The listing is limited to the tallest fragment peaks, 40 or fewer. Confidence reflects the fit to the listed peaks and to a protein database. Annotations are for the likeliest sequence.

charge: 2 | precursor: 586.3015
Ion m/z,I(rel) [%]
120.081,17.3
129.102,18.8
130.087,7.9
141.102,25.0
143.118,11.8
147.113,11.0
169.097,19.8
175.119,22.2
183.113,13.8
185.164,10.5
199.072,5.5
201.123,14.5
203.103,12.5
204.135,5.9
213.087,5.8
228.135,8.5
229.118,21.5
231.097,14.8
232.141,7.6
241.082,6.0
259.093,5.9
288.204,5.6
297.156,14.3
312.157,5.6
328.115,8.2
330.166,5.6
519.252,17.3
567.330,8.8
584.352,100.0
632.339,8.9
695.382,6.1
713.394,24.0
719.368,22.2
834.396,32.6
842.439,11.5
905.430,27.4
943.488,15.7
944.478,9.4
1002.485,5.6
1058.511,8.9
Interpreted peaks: 141.102 internal PA-CO; 169.097 internal PA; 175.119 y1; 201.123 a2; 203.103 internal TE-CO; 213.087 internal TE-H2O; 229.118 b2; 231.097 internal TE; 241.082 internal EE-H2O; 259.093 internal EE; 288.204 y2; 297.156 internal PAQ; 312.157 b3-H2O; 330.166 b3; 567.330 y5-NH3; 584.352 y5; 695.382 y6-H2O; 713.394 y6; 842.439 y7; 943.488 y8; 1058.511 y9
Candidate: LDTEEPAQLR
Confidence: very strong, 99%
PTMs: none
Chemical formula: C49H82N14O19
Matched intensity: 59%
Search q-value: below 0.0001
Protein match: RNA polymerase-associated protein RapA (rapA, B4F2H6)
Protein positions: 88-97
Organism: Proteus mirabilis

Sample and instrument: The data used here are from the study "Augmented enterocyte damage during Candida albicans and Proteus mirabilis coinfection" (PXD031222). Species in the dataset: Candida albicans and Proteus mirabilis HI4320. Sample details: strain: HI4320; medium: KBM cell culture medium; treatment: none (unconditioned medium); time: 5 h. Proteins were digested with trypsin. Instrument of acquisition: Q Exactive HF.